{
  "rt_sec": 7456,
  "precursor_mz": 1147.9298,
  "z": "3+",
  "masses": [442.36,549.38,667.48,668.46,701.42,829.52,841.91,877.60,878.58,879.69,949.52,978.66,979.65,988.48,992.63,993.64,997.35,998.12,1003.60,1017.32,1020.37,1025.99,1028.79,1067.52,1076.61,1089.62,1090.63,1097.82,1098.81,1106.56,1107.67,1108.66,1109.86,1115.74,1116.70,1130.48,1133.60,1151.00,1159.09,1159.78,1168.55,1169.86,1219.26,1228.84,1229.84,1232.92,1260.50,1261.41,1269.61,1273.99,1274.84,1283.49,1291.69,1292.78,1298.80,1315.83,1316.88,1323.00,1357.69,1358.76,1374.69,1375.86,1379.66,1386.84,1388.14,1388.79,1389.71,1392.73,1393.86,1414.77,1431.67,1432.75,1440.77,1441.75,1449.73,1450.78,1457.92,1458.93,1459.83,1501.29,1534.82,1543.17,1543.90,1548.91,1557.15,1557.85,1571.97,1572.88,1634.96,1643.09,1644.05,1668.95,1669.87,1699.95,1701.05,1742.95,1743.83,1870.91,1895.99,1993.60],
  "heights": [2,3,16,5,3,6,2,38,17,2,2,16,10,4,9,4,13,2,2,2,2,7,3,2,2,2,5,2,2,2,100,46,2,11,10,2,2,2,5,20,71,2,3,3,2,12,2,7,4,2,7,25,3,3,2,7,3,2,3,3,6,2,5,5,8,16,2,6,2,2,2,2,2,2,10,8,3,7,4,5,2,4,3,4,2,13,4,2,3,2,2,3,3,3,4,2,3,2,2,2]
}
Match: (tmt)-QSQQQYDPSTGPPVQNAASLHTPLPQLPGR
Match confidence: very high
Calculated mass: 3440.7640 Da; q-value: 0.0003; Protein match: E1A-binding protein p400 (EP400, Q96L91)
Fragment matches: 442.36 y4, 667.48 y6, 668.46 y6 isotope, 701.42 b4, 829.52 b5, 877.60 y8, 878.58 y8 isotope, 978.66 y9, 979.65 y9 isotope, 992.63 b6, 993.64 b6 isotope, 997.35 y19++, 1089.62 b7-H2O, 1090.63 b7-NH3, 1107.67 b19++ or b7, 1115.74 y10, 1116.70 y10 isotope, 1168.55 y23++, 1228.84 y11, 1229.84 y11 isotope, 1232.92 b21++, 1283.49 b22++, 1291.69 b9, 1292.78 b9 isotope, 1315.83 y12, 1316.88 y12 isotope, 1374.69 b10-H2O, 1375.86 b10-H2O isotope, 1386.84 y13, 1388.14 b24++, 1392.73 b10, 1393.86 b10 isotope, 1449.73 b11, 1450.78 b11 isotope, 1457.92 y14, 1571.97 y15, 1572.88 y15 isotope, 1699.95 y16, 1742.95 b14, 1870.91 b15

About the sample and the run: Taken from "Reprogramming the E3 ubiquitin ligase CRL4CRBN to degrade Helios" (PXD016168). The origin of the sample is Homo sapiens. Conditions of this sample: run type: fraction series; strain: Jurkat; material: cells; health: T-cell acute lymphoblastic leukemia cell line; time: 4 hours; tmt channels: vehicle (DMSO) x3, ALV1 1 µM, ALV2 1 µM; fraction: 13. The protein sample was treated with trypsin for digestion. For these measurements the instrument was Orbitrap Fusion Lumos and fragmentation was done by CID. Expect fragment mass errors of up to 0.5 m/z.